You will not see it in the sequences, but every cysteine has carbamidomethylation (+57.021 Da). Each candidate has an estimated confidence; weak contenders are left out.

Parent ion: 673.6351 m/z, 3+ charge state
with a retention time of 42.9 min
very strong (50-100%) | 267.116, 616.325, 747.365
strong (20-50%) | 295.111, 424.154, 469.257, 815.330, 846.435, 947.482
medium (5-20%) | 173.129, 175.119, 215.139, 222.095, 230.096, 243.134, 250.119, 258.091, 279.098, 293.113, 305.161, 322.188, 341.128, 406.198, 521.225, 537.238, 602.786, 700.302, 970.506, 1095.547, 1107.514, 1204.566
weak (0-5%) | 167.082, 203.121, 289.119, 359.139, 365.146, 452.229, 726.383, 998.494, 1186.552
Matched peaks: y1+ (175.119), internal-EL-CO (215.139), internal-PC-CO (230.096), internal-EL (243.134), internal-PC (258.091), a2+ (267.116), internal-YD (279.098), internal-YE (293.113), b2+ (295.111), y2-NH3+ (305.161), y2+ (322.188), internal-PCT-H2O (341.128), internal-PCT (359.139), internal-YEL (406.198), b3+ (424.154), y3-NH3+ (452.229), y3+ (469.257), internal-ELYD (521.225), b4+ (537.238), y9++ (602.786), y4+ (616.325), b5+ (700.302), y5+ (747.365), b6+ (815.330), y6+ (846.435), y7+ (947.482), y8+ (1107.514), y9-H2O+ (1186.552), y9+ (1204.566)
Putative peptide: MYELYDPCTVMFFFR (prob. 0.99)
Mods: only the fixed ones | Theoretical neutral mass: 2017.8776 Da | Precursor error: +2.9 ppm | Residues the ladder does not order: M1-Y2

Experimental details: This one is from Homo sapiens. Conditions of this sample: strain: HEK293T; material: cells; treatment: MAGED2 R446C bait; genotype: MAGED2 R446C. The protein sample was treated with trypsin for digestion. Fragmented using HCD.